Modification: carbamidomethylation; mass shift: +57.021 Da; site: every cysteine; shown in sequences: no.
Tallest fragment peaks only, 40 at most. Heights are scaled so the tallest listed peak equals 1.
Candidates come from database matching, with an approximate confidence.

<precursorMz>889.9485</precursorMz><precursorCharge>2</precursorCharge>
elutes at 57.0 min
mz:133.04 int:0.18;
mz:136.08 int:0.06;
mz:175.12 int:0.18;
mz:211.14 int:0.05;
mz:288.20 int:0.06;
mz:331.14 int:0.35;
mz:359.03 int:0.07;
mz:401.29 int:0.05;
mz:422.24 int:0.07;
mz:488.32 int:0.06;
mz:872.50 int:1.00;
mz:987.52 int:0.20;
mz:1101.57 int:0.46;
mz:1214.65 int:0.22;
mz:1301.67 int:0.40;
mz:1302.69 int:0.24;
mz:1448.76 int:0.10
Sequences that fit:
1) LGCFSLNDPWTSLIR	secure, 99%
Mods: only the fixed ones
Precursor mass error: +0.2 ppm
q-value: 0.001
Protein: Lipase domain-containing protein (NEZAVI_LOCUS15200, A0A9P0HT25)
Organism: Nezara viridula
Observed mass: 1777.882 Da
Residues whose order the peaks leave open: L1-C3, P9-T11
Marked peaks: 872.50 = y7+ | 1101.57 = y9+ | 1301.67 = y11+ | 331.14 = b3+ | 1214.65 = y10+ | 987.52 = y8+ | 133.04 = immonium C(cam) | 175.12 = y1+ | 1448.76 = y12+ | 288.20 = y2+ | 488.32 = y4+ | 401.29 = y3+

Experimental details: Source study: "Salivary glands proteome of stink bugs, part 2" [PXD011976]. Sampled organism(s): Nezara viridula. Salivary glands from four mature females dissected, crushed and sonicated in extraction buffer; reduced, alkylated, cleaned up with a 2D Clean-Up Kit, digested in solution with trypsin; LC-MS/MS on Q Exactive Plus, positive ion mode. Experimental condition: material: salivary glands; sex and stage: mature female; extract: soluble protein extract, trypsin digest. The proteins had been digested by trypsin. Analysis was carried out on Q Exactive Plus.